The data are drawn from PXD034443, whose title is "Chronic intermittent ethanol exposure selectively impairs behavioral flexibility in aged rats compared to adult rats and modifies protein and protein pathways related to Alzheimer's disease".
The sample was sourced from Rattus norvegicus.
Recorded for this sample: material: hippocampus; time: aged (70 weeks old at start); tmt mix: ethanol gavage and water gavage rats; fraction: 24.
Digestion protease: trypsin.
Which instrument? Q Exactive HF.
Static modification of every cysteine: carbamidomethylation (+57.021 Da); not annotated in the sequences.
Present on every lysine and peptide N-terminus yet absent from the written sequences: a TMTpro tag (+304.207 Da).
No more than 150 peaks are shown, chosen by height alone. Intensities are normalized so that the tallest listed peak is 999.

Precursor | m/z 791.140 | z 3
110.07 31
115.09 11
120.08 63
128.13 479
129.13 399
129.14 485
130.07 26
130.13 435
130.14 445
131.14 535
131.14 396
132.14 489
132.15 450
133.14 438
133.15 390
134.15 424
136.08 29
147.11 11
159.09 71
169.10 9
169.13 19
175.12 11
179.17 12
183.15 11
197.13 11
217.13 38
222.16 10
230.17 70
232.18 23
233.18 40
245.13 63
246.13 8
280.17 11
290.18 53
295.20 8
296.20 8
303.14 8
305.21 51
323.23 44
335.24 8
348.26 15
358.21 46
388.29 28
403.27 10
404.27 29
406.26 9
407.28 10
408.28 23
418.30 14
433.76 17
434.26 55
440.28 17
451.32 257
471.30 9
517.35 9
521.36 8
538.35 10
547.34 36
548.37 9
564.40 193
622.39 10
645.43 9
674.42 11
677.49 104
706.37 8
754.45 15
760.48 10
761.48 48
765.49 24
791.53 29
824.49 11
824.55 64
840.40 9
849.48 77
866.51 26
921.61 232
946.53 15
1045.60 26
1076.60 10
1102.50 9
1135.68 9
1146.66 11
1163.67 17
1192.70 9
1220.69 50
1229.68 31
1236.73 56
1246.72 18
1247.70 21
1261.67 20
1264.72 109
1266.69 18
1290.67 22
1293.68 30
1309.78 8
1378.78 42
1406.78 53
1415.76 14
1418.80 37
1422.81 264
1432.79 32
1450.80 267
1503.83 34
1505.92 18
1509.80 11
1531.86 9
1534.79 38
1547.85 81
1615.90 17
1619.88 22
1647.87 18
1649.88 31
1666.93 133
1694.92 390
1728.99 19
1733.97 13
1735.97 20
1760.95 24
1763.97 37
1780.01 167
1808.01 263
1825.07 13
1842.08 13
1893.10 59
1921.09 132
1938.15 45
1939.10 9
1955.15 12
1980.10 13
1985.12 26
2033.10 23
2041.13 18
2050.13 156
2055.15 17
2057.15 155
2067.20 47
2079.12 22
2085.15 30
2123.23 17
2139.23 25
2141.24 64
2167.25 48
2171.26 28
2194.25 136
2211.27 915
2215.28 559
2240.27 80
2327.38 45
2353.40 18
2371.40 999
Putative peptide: EIYRPVTTWPFIIK
Conf.: 99%
Formula: C103[13C]14H181N21[15N]4O26
Intensity explained: 71%
Cleavages seen: 11 of 13
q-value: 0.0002
Precursor neutral mass: 2370.398 Da
Order not fixed by the main ion series: Y3-R4, P5-V6
Identified fragments: immonium F 120.08, reporter 128.13, reporter 129.13, reporter 129.14, reporter 130.13, reporter 130.14, reporter 131.14, reporter 131.14, reporter 132.14, reporter 132.15, reporter 133.14, reporter 133.15, reporter 134.15, immonium Y 136.08, immonium W 159.09, intact tag 305.21, int. PFI 358.21, y4-NH3^2 404.27, a1 406.26, b4^2 433.76, b1 434.26, y1 451.32, int. PFII 471.30, b2 547.34, y2 564.40, y3 677.49, y4 824.55, b4-NH3 849.48, b4 866.51, y5 921.61, b5-NH3 946.53, b6-NH3 1045.60, a7 1135.68, b7-NH3 1146.66, b7 1163.67, a8 1236.73, b8-H2O 1246.72, b8-NH3 1247.70, b8 1264.72, y8 1309.78, a9 1422.81, b9-H2O 1432.79, b9 1450.80, y10 1505.92, b10 1547.85, a11 1666.93, b11 1694.92, a12 1780.01, b12 1808.01, y12 1825.07, a13 1893.10, b13 1921.09, y13 1938.15, precursor 2371.40